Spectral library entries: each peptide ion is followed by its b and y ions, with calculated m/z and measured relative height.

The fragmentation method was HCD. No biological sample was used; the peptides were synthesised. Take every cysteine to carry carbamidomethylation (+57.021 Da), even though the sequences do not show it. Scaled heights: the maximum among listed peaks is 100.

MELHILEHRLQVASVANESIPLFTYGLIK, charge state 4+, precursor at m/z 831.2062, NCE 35
m/z=147.113, I=64 (y1)
m/z=187.144, I=10 (y3(2+))
m/z=260.197, I=19 (y2)
m/z=261.090, I=13 (b2)
m/z=430.302, I=22 (y4)
m/z=511.233, I=37 (b4)
m/z=526.313, I=13 (y9(2+))
m/z=580.306, I=14 (b9(2+))
m/z=593.366, I=19 (y5)
m/z=624.317, I=40 (b5)
m/z=700.877, I=29 (b11(2+))
m/z=737.401, I=22 (b6)
m/z=750.411, I=22 (b12(2+))
m/z=785.930, I=33 (b13(2+))
m/z=829.446, I=60 (b14(2+))
m/z=841.482, I=56 (y7)
m/z=866.444, I=25 (b7)
m/z=878.980, I=30 (b15(2+))
m/z=914.499, I=50 (b16(2+))
m/z=954.566, I=25 (y8)
m/z=971.520, I=32 (b17(2+))
m/z=1051.619, I=100 (y9)
m/z=1079.557, I=11 (b19(2+))
m/z=1159.604, I=10 (b9)

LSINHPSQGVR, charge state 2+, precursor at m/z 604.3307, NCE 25
m/z=175.119, I=7 (y1)
m/z=201.123, I=5 (b2)
m/z=274.187, I=1 (y2)
m/z=314.207, I=1 (b3)
m/z=331.209, I=2 (y3)
m/z=390.709, I=12 (y7(2+))
m/z=428.250, I=6 (b4)
m/z=447.731, I=25 (y8(2+))
m/z=459.267, I=2 (y4)
m/z=504.273, I=30 (y9(2+))
m/z=546.299, I=4 (y5)
m/z=547.789, I=28 (y10(2+))
m/z=565.309, I=38 (b5)
m/z=643.352, I=100 (y6)
m/z=662.362, I=1 (b6)
m/z=749.394, I=1 (b7)
m/z=780.411, I=22 (y7)
m/z=877.453, I=3 (b8)
m/z=894.454, I=14 (y8)
m/z=934.474, I=1 (b9)
m/z=1007.538, I=3 (y9)
m/z=1033.542, I=5 (b10)

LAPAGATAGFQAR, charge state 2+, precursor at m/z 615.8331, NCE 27
m/z=175.119, I=1 (y1)
m/z=185.128, I=2 (b2)
m/z=246.156, I=1 (y2)
m/z=282.181, I=1 (b3)
m/z=353.218, I=1 (b4)
m/z=374.215, I=1 (y3)
m/z=410.240, I=1 (b5)
m/z=475.246, I=1 (y10(2+))
m/z=481.277, I=1 (b6)
m/z=521.283, I=1 (y4)
m/z=523.773, I=100 (y11(2+))
m/z=559.291, I=5 (y12(2+))
m/z=578.305, I=5 (y5)
m/z=582.325, I=1 (b7)
m/z=649.342, I=4 (y6)
m/z=653.362, I=1 (b8)
m/z=750.389, I=8 (y7)
m/z=821.426, I=3 (y8)
m/z=857.452, I=1 (b10)
m/z=878.448, I=11 (y9)
m/z=949.485, I=4 (y10)
m/z=985.510, I=1 (b11)
m/z=1046.538, I=5 (y11)
m/z=1117.575, I=1 (y12)

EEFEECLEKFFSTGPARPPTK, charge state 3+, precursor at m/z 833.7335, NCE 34
m/z=147.113, I=13 (y1)
m/z=248.160, I=3 (y2)
m/z=259.092, I=92 (b2)
m/z=345.213, I=6 (y3)
m/z=383.732, I=33 (y7(2+))
m/z=406.161, I=36 (b3)
m/z=412.243, I=23 (y8(2+))
m/z=442.266, I=57 (y4)
m/z=462.767, I=12 (y9(2+))
m/z=506.283, I=8 (y10(2+))
m/z=535.203, I=5 (b4)
m/z=579.817, I=2 (y11(2+))
m/z=598.367, I=10 (y5)
m/z=653.351, I=6 (y12(2+))
m/z=664.246, I=5 (b5)
m/z=669.404, I=17 (y6)
m/z=717.399, I=14 (y13(2+))
m/z=766.457, I=95 (y7)
m/z=781.920, I=7 (y14(2+))
m/z=823.478, I=100 (y8)
m/z=824.277, I=5 (b6)
m/z=838.462, I=9 (y15(2+))
m/z=918.477, I=20 (y16(2+))
m/z=924.526, I=59 (y9)
m/z=937.361, I=7 (b7)
m/z=982.999, I=16 (y17(2+))
m/z=1011.558, I=91 (y10)
m/z=1047.520, I=11 (y18(2+))
m/z=1066.403, I=8 (b8)
m/z=1121.054, I=14 (y19(2+))
m/z=1158.627, I=53 (y11)
m/z=1194.498, I=3 (b9)
m/z=1305.695, I=36 (y12)
m/z=1341.567, I=6 (b10)
m/z=1433.790, I=11 (y13)
m/z=1562.833, I=7 (y14)
m/z=1675.917, I=2 (y15)

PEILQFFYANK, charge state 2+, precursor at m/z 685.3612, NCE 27
m/z=147.113, I=9 (y1)
m/z=227.103, I=100 (b2)
m/z=261.156, I=19 (y2)
m/z=332.193, I=16 (y3)
m/z=340.187, I=72 (b3)
m/z=453.271, I=22 (b4)
m/z=459.229, I=1 (y7(2+))
m/z=495.256, I=20 (y4)
m/z=515.771, I=2 (y8(2+))
m/z=572.313, I=1 (y9(2+))
m/z=581.329, I=14 (b5)
m/z=642.325, I=22 (y5)
m/z=728.398, I=11 (b6)
m/z=789.393, I=37 (y6)
m/z=875.466, I=9 (b7)
m/z=917.452, I=45 (y7)
m/z=1030.536, I=54 (y8)
m/z=1038.530, I=4 (b8)
m/z=1109.567, I=4 (b9)
m/z=1143.620, I=46 (y9)
m/z=1272.662, I=16 (y10)

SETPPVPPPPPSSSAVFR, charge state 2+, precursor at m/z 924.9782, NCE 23
m/z=175.119, I=1 (y1)
m/z=318.130, I=1 (b3)
m/z=415.182, I=1 (b4)
m/z=512.235, I=1 (b5)
m/z=522.777, I=3 (y10(2+))
m/z=571.304, I=1 (y11(2+))
m/z=611.304, I=70 (b6)
m/z=619.830, I=100 (y12(2+))
m/z=708.356, I=5 (b7)
m/z=766.417, I=86 (y15(2+))
m/z=805.409, I=1 (b8)
m/z=816.941, I=9 (y16(2+))
m/z=902.462, I=1 (b9)
m/z=947.495, I=1 (y9)
m/z=1044.547, I=3 (y10)
m/z=1141.600, I=7 (y11)
m/z=1238.653, I=91 (y12)
m/z=1434.774, I=4 (y14)

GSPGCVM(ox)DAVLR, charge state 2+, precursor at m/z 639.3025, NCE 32
m/z=175.119, I=18 (y1)
m/z=288.203, I=7 (y2)
m/z=387.271, I=2 (y3)
m/z=458.309, I=8 (y4)
m/z=490.239, I=2 (y8(2+))
m/z=567.276, I=100 (y10(2+))
m/z=573.336, I=8 (y5)
m/z=720.371, I=13 (y6)
m/z=819.439, I=11 (y7)
m/z=979.470, I=6 (y8)
m/z=1036.491, I=15 (y9)

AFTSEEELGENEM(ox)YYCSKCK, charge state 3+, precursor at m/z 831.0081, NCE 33
m/z=147.113, I=8 (y1)
m/z=219.113, I=100 (b2)
m/z=307.143, I=58 (y2)
m/z=320.160, I=26 (b3)
m/z=341.654, I=3 (y5(2+))
m/z=435.238, I=17 (y3)
m/z=504.717, I=3 (y7(2+))
m/z=522.270, I=38 (y4)
m/z=578.235, I=5 (y8(2+))
m/z=642.757, I=11 (y9(2+))
m/z=665.278, I=4 (b6)
m/z=682.301, I=68 (y5)
m/z=699.778, I=17 (y10(2+))
m/z=764.299, I=12 (y11(2+))
m/z=792.810, I=56 (y12(2+))
m/z=845.364, I=58 (y6)
m/z=849.352, I=42 (y13(2+))
m/z=913.873, I=25 (y14(2+))
m/z=978.395, I=18 (y15(2+))
m/z=1008.428, I=45 (y7)
m/z=1042.916, I=11 (y16(2+))
m/z=1086.432, I=23 (y17(2+))
m/z=1136.956, I=10 (y18(2+))
m/z=1155.463, I=20 (y8)
m/z=1284.506, I=9 (y9)
m/z=1398.549, I=15 (y10)
m/z=1584.613, I=14 (y12)

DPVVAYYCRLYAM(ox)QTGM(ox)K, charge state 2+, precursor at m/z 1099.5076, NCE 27
m/z=294.148, I=2 (y2)
m/z=312.155, I=10 (b3)
m/z=351.170, I=7 (y3)
m/z=411.224, I=8 (b4)
m/z=452.217, I=3 (y4)
m/z=482.261, I=11 (b5)
m/z=580.276, I=4 (y5)
m/z=645.324, I=7 (b6)
m/z=727.311, I=4 (y6)
m/z=798.348, I=9 (y7)
m/z=943.934, I=9 (y15(2+))
m/z=961.412, I=3 (y8)
m/z=1041.994, I=100 (y17(2+))
m/z=1237.603, I=3 (b10)
m/z=1400.667, I=9 (b11)

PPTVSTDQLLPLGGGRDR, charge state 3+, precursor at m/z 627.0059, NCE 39
m/z=175.119, I=100 (y1)
m/z=195.113, I=18 (b2)
m/z=252.138, I=7 (y4(2+))
m/z=290.146, I=10 (y2)
m/z=296.160, I=20 (b3)
m/z=309.159, I=8 (y6(2+))
m/z=365.701, I=6 (y7(2+))
m/z=395.229, I=21 (b4)
m/z=414.228, I=87 (y8(2+))
m/z=470.770, I=21 (y9(2+))
m/z=482.261, I=12 (b5)
m/z=527.312, I=8 (y10(2+))
m/z=560.290, I=4 (y5)
m/z=591.341, I=72 (y11(2+))
m/z=617.311, I=19 (y6)
m/z=648.855, I=11 (y12(2+))
m/z=698.336, I=30 (b7)
m/z=699.378, I=19 (y13(2+))
m/z=730.395, I=9 (y7)
m/z=742.894, I=64 (y14(2+))
m/z=792.429, I=43 (y15(2+))
m/z=826.394, I=28 (b8)
m/z=827.448, I=62 (y8)
m/z=842.952, I=48 (y16(2+))
m/z=891.479, I=36 (y17(2+))
m/z=939.478, I=10 (b9)
m/z=940.532, I=10 (y9)

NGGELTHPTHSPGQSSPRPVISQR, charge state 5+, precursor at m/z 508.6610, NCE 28
m/z=172.072, I=12 (b2)
m/z=175.119, I=4 (y1)
m/z=195.608, I=3 (y3(2+))
m/z=229.093, I=2 (b3)
m/z=252.150, I=2 (y4(2+))
m/z=303.178, I=4 (y2)
m/z=318.194, I=3 (y8(3+))
m/z=347.205, I=1 (y9(3+))
m/z=350.211, I=1 (y6(2+))
m/z=355.167, I=1 (b7(2+))
m/z=358.136, I=2 (b4)
m/z=376.216, I=1 (y10(3+))
m/z=377.844, I=1 (b11(3+))
m/z=390.210, I=29 (y3)
m/z=418.902, I=2 (y11(3+))
m/z=429.202, I=1 (b13(3+))
m/z=470.260, I=82 (y13(3+))
m/z=471.888, I=1 (b14(3+))
m/z=476.788, I=100 (y8(2+))
m/z=499.271, I=26 (y14(3+))
m/z=503.294, I=4 (y4)
m/z=520.304, I=25 (y9(2+))
m/z=522.747, I=2 (b10(2+))
m/z=544.957, I=6 (y15(3+))
m/z=563.820, I=69 (y10(2+))
m/z=566.263, I=2 (b11(2+))
m/z=578.640, I=1 (y16(3+))
m/z=610.990, I=54 (y17(3+))
m/z=614.294, I=2 (b18(3+))
m/z=614.789, I=1 (b12(2+))
m/z=627.849, I=12 (y11(2+))
m/z=643.300, I=2 (b13(2+))
m/z=656.360, I=17 (y12(2+))
m/z=656.677, I=8 (y18(3+))
m/z=690.359, I=11 (y19(3+))
m/z=699.415, I=3 (y6)
m/z=704.886, I=40 (y13(2+))
m/z=728.054, I=6 (y20(3+))
m/z=748.402, I=8 (y14(2+))
m/z=771.068, I=2 (y21(3+))
m/z=816.932, I=1 (y15(2+))
m/z=867.456, I=1 (y16(2+))
m/z=915.982, I=3 (y17(2+))